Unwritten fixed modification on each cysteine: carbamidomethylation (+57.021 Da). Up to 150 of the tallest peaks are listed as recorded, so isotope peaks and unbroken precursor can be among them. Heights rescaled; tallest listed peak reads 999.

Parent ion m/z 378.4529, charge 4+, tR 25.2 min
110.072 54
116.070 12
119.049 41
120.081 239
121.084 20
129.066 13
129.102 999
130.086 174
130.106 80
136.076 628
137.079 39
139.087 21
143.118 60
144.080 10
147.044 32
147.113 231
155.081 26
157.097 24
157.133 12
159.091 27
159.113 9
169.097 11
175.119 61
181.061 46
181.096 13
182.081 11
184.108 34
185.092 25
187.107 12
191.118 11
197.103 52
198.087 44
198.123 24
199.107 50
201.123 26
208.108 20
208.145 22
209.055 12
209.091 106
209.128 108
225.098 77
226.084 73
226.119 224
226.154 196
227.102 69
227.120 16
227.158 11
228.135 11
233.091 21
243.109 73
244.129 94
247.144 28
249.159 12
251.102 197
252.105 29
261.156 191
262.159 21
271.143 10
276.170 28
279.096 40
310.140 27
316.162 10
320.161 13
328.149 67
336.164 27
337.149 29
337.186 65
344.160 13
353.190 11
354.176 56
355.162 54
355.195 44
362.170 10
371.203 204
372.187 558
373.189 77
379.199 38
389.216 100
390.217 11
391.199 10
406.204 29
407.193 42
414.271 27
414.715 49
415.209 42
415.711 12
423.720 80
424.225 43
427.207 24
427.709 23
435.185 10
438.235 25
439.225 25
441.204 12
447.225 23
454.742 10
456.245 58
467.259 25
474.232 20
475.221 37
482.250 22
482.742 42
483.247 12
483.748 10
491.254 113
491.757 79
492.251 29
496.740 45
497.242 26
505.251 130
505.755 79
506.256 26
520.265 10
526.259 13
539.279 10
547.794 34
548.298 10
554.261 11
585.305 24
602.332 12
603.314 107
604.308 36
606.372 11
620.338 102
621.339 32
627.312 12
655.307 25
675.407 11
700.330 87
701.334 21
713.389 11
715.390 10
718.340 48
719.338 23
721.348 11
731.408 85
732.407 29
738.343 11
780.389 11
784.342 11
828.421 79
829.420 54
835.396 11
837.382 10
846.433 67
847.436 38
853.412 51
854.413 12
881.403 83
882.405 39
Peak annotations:
imm. F 120.081
imm. F iso1 121.084
y1-H2O 129.102
y1-NH3 130.086
y1-H2O iso1 130.106
imm. Y 136.076
imm. Y iso1 137.079
y1 147.113
b3-H2O^2 169.097
internal PE-CO 199.107
b2-H2O 208.145
internal PE-H2O 209.091
b2-NH3 209.128
b2 226.154
internal PE 227.102
b2 iso1 227.158
internal QN 243.109
y2-NH3 244.129
internal DY-CO 251.102
internal DY-CO iso1 252.105
y2 261.156
y2 iso1 262.159
internal FK 276.170
internal DY 279.096
internal PET-H2O 310.140
internal PET 328.149
b3-H2O 337.186
b3 355.195
y3-H2O 371.203
y3-NH3 372.187
y3-NH3 iso1 373.189
y3 389.216
y3 iso1 390.217
internal FKD 391.199
internal KDY 407.193
b7-H2O^2 414.715
b7-NH3^2 415.209
b7-NH3^2 iso1 415.711
b7^2 423.720
b7^2 iso1 424.225
b4-H2O 438.235
y7^2 454.742
b4 456.245
internal PETF 475.221
b8-NH3^2 496.740
b8-NH3^2 iso1 497.242
b8^2 505.251
b8^2 iso1 505.755
b8^2 iso2 506.256
internal FKDY 554.261
b5-H2O 585.305
b5 603.314
b6-H2O 713.389
internal PETFKD 718.340
internal PETFKD iso1 719.338
b6 731.408
b6 iso1 732.407
y6 780.389
b7-H2O 828.421
b7-H2O iso1 829.420
b7 846.433
b7 iso1 847.436
Best hit: KPETFKDYLQNK, 0.99
Modified residues: none
Monoisotopic mass: 1509.7827 Da
Mass error: -0.2 ppm
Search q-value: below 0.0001
Protein's organism: Phaeodactylum tricornutum

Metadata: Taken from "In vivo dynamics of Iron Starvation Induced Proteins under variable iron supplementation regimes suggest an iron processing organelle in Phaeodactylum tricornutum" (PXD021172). The sample analysed here came from Phaeodactylum tricornutum. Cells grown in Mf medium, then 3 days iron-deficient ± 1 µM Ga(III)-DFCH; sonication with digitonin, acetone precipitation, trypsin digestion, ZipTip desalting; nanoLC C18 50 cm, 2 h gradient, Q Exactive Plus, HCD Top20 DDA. Sample details: material: cells. Proteins were proteolysed with trypsin. These spectra were measured on Q Exactive Plus.